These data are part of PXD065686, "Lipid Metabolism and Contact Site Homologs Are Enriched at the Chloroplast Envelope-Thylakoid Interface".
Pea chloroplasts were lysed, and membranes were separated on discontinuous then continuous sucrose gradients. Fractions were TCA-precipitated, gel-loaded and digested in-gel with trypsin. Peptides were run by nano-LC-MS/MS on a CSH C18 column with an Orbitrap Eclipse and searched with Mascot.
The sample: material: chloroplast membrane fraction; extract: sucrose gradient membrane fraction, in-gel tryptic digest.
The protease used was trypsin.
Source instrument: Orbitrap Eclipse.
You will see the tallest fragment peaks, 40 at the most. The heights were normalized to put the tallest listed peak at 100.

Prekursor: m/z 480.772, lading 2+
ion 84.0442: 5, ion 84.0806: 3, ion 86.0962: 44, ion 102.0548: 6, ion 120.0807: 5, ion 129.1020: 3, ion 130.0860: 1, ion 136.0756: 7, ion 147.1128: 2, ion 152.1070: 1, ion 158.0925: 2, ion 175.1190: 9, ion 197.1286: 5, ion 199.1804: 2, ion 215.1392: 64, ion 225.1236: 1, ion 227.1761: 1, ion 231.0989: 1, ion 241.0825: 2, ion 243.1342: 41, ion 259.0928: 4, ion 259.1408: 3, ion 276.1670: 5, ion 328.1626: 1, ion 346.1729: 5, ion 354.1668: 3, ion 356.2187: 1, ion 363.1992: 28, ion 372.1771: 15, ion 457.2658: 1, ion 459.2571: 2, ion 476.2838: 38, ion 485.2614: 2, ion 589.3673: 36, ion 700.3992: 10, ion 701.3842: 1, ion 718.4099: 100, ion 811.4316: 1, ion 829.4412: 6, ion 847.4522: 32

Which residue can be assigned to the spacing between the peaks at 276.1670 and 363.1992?
The observed gap, 87.0322, agrees with the residue mass of serine (S), 87.0320.

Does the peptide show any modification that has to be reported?
No, none.

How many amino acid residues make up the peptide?
Number of residues: 8.

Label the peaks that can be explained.
718.4099	y6
215.1392	a2
86.0962	immonium L/I
243.1342	b2
476.2838	y4
589.3673	y5
847.4522	y7
363.1992	y3
372.1771	b3
700.3992	y6-18
175.1190	y1
829.4412	y7-18
102.0548	immonium E
276.1670	y2
346.1729	y3-17
84.0442	immonium E-18
259.0928	int(EE)
354.1668	b3-18
259.1408	y2-17
485.2614	b4
459.2571	y4-17
158.0925	y1-17
199.1804	int(LL-28)
241.0825	int(EE-18)
701.3842	y6-17
225.1236	b2-18
227.1761	int(LL)
457.2658	a4
356.2187	int(ELL)
231.0989	int(EE-28)

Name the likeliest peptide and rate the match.
LEELLSTR, probability 99%

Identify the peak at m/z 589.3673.
What appears at m/z 589.3673 is y5, namely the last 5 residues (LLSTR), charge 1+.